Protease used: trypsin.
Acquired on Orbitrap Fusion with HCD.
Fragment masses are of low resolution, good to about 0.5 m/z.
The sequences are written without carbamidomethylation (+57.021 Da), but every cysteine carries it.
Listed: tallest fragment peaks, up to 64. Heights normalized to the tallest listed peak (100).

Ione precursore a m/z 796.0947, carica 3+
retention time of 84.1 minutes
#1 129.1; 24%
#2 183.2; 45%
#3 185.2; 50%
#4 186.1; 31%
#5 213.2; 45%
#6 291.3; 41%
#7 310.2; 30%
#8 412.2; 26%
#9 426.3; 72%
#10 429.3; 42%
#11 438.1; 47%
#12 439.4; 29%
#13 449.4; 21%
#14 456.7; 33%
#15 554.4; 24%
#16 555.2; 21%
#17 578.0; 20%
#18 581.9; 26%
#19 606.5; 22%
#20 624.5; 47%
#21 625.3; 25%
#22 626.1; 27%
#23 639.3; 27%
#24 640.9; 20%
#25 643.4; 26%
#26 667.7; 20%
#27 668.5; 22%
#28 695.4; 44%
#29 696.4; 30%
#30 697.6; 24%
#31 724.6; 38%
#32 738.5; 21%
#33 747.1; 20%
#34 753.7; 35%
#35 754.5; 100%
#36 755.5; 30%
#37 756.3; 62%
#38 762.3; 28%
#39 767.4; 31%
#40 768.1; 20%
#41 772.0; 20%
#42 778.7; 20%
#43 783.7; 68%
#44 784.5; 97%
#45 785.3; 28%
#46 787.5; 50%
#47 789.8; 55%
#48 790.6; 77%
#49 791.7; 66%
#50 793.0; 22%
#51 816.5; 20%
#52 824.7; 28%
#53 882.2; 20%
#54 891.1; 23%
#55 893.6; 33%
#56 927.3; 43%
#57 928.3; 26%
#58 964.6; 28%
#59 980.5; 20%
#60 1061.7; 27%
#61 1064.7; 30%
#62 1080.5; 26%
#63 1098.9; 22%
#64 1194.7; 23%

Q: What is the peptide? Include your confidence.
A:
1. LVLKDGQPIVEDGEVVAWFSGK | 99%

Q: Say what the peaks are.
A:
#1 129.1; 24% y1-H2O
#2 183.2; 45% unassigned
#3 185.2; 50% a2
#4 186.1; 31% unassigned
#5 213.2; 45% b2
#6 291.3; 41% y3
#7 310.2; 30% unassigned
#8 412.2; 26% unassigned
#9 426.3; 72% b8^2
#10 429.3; 42% unassigned
#11 438.1; 47% y4
#12 439.4; 29% unassigned
#13 449.4; 21% unassigned
#14 456.7; 33% unassigned
#15 554.4; 24% unassigned
#16 555.2; 21% unassigned
#17 578.0; 20% unassigned
#18 581.9; 26% unassigned
#19 606.5; 22% unassigned
#20 624.5; 47% y5
#21 625.3; 25% unassigned
#22 626.1; 27% unassigned
#23 639.3; 27% unassigned
#24 640.9; 20% unassigned
#25 643.4; 26% unassigned
#26 667.7; 20% unassigned
#27 668.5; 22% unassigned
#28 695.4; 44% y6
#29 696.4; 30% unassigned
#30 697.6; 24% unassigned
#31 724.6; 38% unassigned
#32 738.5; 21% b14-H2O^2
#33 747.1; 20% unassigned
#34 753.7; 35% unassigned
#35 754.5; 100% b7
#36 755.5; 30% b7 isotope
#37 756.3; 62% unassigned
#38 762.3; 28% unassigned
#39 767.4; 31% unassigned
#40 768.1; 20% unassigned
#41 772.0; 20% unassigned
#42 778.7; 20% unassigned
#43 783.7; 68% unassigned
#44 784.5; 97% unassigned
#45 785.3; 28% unassigned
#46 787.5; 50% unassigned
#47 789.8; 55% unassigned
#48 790.6; 77% precursor-H2O^3
#49 791.7; 66% unassigned
#50 793.0; 22% unassigned
#51 816.5; 20% unassigned
#52 824.7; 28% unassigned
#53 882.2; 20% b17^2
#54 891.1; 23% unassigned
#55 893.6; 33% y8
#56 927.3; 43% unassigned
#57 928.3; 26% unassigned
#58 964.6; 28% b9
#59 980.5; 20% unassigned
#60 1061.7; 27% unassigned
#61 1064.7; 30% unassigned
#62 1080.5; 26% unassigned
#63 1098.9; 22% unassigned
#64 1194.7; 23% y11

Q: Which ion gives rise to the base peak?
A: Peak m/z 754.5 -> b7: the first 7 residues (LVLKDGQ), charge 1+.

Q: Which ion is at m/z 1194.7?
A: The ion observed at m/z 1194.7 is y11. It represents the last 11 residues (DGEVVAWFSGK), charge 1+.

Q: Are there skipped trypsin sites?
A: Yes, 1; the enzyme did not cut after K4.

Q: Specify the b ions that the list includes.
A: b2, b7, b8, b9 and b17.